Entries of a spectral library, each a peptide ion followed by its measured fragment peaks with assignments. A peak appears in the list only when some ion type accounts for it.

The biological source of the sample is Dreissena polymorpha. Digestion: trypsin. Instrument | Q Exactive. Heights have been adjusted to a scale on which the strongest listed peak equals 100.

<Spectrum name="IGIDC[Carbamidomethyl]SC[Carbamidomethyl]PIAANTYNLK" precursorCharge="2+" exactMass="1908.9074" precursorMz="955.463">
<mz_array>133.0430 136.0759 143.1177 147.1127 171.1132 183.1488 200.1394 211.1450 228.1344 248.0705 260.1960 276.0658 284.1961 286.1403 353.2189 357.2138 363.0959 374.2428 389.1497 390.0880 399.2262 408.0987 446.1699 493.2044 523.1273 537.3069 638.3519 646.2818 735.3663 752.3937 823.4309 894.4704 1007.5532 1016.4645 1086.5995 1087.5719 1104.6045 1247.6073 1264.6409 1351.6648 1511.6934 1626.7297</mz_array>
<intensity_array>3 8 6 9 10 4 3 3 3 9 7 14 3 10 4 4 3 15 3 3 13 7 10 3 3 13 13 3 3 19 32 43 10 4 4 12 100 4 22 23 9 10</intensity_array>
<annotation>"C(cam) immonium" "Y immonium" "a2" "y1" "b2" "internal PI-CO" "internal NL-CO" "internal PI" "internal NL" "internal C[Carbamidomethyl]S" "y2" "internal DC[Carbamidomethyl]" "b3" "internal GID" "internal PIAA" "y3-NH3" "internal DC[Carbamidomethyl]S" "y3" "internal IDC[Carbamidomethyl]" "internal C[Carbamidomethyl]SC[Carbamidomethyl]-H2O" "b4" "internal C[Carbamidomethyl]SC[Carbamidomethyl]" "internal GIDC[Carbamidomethyl]" "internal NTYN" "internal DC[Carbamidomethyl]SC[Carbamidomethyl]" "y4" "y5" "b6" "y6-NH3" "y6" "y7" "y8" "y9" "b9" "y10-H2O" "y10-NH3" "y10" "y11-NH3" "y11" "y12" "y13" "y14"</annotation>
</Spectrum>
Certainty: almost certain, 99%